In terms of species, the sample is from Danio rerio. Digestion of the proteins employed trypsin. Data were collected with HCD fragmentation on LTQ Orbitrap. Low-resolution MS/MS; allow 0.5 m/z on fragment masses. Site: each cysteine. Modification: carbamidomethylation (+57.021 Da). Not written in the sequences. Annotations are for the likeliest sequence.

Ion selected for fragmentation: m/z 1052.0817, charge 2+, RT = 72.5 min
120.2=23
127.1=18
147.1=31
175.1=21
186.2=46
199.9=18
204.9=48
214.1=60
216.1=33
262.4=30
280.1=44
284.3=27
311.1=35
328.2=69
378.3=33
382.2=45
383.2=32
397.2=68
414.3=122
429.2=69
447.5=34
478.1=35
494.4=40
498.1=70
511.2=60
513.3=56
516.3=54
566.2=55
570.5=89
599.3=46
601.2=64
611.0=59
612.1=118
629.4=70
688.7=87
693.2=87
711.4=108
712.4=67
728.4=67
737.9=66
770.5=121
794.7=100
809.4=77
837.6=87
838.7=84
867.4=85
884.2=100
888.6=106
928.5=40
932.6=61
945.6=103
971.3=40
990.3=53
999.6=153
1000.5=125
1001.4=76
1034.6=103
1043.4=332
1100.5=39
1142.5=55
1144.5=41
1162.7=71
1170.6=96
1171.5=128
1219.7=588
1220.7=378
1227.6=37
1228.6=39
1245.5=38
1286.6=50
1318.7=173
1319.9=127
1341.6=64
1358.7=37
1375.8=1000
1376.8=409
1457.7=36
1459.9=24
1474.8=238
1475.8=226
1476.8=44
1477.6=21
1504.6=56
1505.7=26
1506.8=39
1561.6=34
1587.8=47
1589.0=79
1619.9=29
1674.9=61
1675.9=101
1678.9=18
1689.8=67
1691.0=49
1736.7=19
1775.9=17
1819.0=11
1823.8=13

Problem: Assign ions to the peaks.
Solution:
ion	m/z
y1	147.1
y4	414.3
y5	570.5
y7	770.5
y9	999.6
y10	1162.7
y11	1219.7
y12	1318.7
y13	1375.8
y13++	688.7
y14	1474.8
y14++	737.9
y15	1587.8
y15++	794.7
y16	1674.9
y17	1775.9
y17++	888.6
y18++	945.6
b2	214.1
b3	328.2
b4	429.2
b5	516.3
b6	629.4
b7	728.4
b16	1689.8
y4-NH3	397.2
y13-NH3	1358.7
b3-NH3	311.1
b5-H2O	498.1
b6-NH3	612.1
b7-NH3	711.4
b9-NH3	867.4
a2	186.2
prec-H2O++	1043.4
y11 iso1	1220.7
y12 iso1	1319.9
y13 iso1	1376.8
y14 iso1	1475.8
b16 iso1	1691.0

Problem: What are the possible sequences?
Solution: VNNTSLVGVGYTQSLRPGIK
Posterior probability: 0.99

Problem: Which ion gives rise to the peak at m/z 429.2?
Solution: The ion observed at m/z 429.2 is b4. It represents the first 4 residues (VNNT), charge 1+.